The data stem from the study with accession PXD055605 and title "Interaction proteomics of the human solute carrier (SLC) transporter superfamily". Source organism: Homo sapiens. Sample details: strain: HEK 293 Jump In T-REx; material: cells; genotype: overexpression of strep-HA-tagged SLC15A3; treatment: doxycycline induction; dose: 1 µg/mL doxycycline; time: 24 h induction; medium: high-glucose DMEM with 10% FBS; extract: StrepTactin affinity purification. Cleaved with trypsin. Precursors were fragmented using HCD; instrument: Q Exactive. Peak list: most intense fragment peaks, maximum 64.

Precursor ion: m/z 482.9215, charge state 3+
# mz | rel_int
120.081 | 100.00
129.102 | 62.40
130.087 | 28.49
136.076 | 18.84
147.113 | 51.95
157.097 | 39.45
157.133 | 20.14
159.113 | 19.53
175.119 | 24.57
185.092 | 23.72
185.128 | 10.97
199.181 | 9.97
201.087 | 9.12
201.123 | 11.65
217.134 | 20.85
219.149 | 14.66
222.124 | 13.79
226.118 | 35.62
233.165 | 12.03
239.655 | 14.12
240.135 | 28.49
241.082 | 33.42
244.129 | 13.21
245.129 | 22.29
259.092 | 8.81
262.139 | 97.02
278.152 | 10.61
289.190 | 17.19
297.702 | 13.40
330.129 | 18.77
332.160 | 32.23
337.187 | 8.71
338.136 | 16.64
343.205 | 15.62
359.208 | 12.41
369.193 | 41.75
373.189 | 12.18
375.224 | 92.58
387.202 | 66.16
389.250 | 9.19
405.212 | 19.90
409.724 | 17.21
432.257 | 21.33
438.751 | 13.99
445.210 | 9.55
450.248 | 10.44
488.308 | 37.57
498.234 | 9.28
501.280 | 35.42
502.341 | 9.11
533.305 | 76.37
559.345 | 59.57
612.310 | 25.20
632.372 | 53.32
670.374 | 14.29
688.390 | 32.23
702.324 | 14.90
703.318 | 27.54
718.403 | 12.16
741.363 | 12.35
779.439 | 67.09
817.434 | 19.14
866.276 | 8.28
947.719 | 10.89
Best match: EKFPQEEAIIDK (prob. 0.99)
Modifications: none | Chemical formula: C65H103N15O22 | Error: +1.7 ppm | Share of listed intensity explained: 57% | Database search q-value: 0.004 | Protein match: All-trans-retinol 13,14-reductase (RETSAT, Q6NUM9) | Location: 182-193 | Organism: Homo sapiens | Measured neutral mass: 1445.743 Da
Matched peaks:
imm(F)	120.081
y2	262.139
y3	375.224
b3-H2O	387.202
y1-H2O	129.102
y5	559.345
y1	147.113
y4	488.308
PQ internal	226.118
KFPQ internal	501.280
EE-H2O internal	241.082
y6	688.390
y1-NH3	130.087
b2-H2O	240.135
b5-H2O	612.310
FP internal	245.129
FP-CO internal	217.134
AI-CO internal	157.133
b3	405.212
y7	817.434
EEA internal	330.129
y6-H2O	670.374
y2-H2O	244.129
b6-H2O	741.363
FPQ internal	373.189
AI internal	185.128
EA internal	201.087
EE internal	259.092
Probably co-isolated: SPFVTSGIR, 2+, precursor 482.27. Ions: y1 175.119, b2 185.092, b3 332.160, y4 432.257, y5 533.305, y6 632.372, y7 779.439